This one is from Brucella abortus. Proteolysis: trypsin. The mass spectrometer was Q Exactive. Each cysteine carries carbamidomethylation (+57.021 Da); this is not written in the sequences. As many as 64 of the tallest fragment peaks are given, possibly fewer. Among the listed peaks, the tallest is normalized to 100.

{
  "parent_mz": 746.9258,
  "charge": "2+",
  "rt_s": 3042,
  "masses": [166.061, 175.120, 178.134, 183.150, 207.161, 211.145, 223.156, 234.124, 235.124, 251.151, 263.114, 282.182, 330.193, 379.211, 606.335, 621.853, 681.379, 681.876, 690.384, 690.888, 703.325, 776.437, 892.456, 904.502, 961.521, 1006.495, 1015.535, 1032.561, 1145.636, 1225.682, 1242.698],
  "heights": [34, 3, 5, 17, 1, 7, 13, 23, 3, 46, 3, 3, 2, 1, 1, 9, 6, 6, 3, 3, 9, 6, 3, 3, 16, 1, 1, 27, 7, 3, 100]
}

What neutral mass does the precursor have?
1491.837 Da. Working: subtract the proton mass 1.00728 from the m/z, then multiply by 2.

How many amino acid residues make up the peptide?
Peptide length = 14 residues.

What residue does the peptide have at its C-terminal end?
That is arginine (R).

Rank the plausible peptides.
IHPIAGQGLNLGFR 0.99

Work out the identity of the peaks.
175.120,y1
183.150,internal PI-CO
211.145,internal PI
223.156,a2
251.151,b2
282.182,internal PIA
330.193,b3-H2O
379.211,y3
606.335,y5
621.853,y12++
681.876,y13-NH3++
690.384,y13++
690.888,y13++ 13C
776.437,y7
904.502,y8
961.521,y9
1015.535,y10-NH3
1032.561,y10
1145.636,y11
1225.682,y12-NH3
1242.698,y12

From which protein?
UbiH/COQ6 monooxygenase family (BruAb1_1875, Q57AZ7), residues 303 to 316.